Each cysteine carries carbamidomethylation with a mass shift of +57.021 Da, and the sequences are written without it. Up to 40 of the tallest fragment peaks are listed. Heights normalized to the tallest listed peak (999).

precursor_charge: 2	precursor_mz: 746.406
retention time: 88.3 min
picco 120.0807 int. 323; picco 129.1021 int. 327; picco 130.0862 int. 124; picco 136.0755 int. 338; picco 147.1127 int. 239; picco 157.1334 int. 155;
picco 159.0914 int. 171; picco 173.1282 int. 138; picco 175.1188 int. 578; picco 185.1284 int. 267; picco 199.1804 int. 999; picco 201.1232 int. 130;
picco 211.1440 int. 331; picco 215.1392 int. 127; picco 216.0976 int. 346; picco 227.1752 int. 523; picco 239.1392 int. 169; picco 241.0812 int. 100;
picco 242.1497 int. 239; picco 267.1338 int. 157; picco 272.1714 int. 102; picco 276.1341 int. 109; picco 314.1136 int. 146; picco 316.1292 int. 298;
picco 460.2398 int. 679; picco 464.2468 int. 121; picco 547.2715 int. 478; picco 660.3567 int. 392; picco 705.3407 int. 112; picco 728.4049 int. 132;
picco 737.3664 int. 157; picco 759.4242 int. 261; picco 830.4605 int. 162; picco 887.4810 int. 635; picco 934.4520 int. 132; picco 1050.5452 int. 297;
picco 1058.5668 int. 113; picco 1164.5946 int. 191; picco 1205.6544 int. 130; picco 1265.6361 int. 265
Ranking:
- LITNYGAVLSPSEK 0.99
Molecular formula: C67H110N16O22 | Calculated monoisotopic mass: 1490.7981 Da | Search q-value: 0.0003 | Source protein: Interleukin-1 receptor-associated kinase 3 (IRAK3, Q9Y616) | Residues: 101-114 | Termini: one end was not made by the enzyme
Annotated peaks: 199.18: a2, 460.24: y4, 887.48: y9, 227.18: b2, 547.27: y5, 660.36: y6, 216.10: internal-TN, 136.08: immonium Y, 129.10: y1-H2O, 1050.55: y10, 1265.64: y12, 759.42: y7, 147.11: y1, 1164.59: y11, 830.46: y8, 173.13: internal-LS-CO, 201.12: internal-LS, 215.14: internal-IT, 130.09: y1-NH3

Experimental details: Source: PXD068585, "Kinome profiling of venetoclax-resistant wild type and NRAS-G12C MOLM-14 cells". Source organism: Homo sapiens. Enzyme used for proteolysis: trypsin. These are HCD spectra acquired on Q Exactive HF.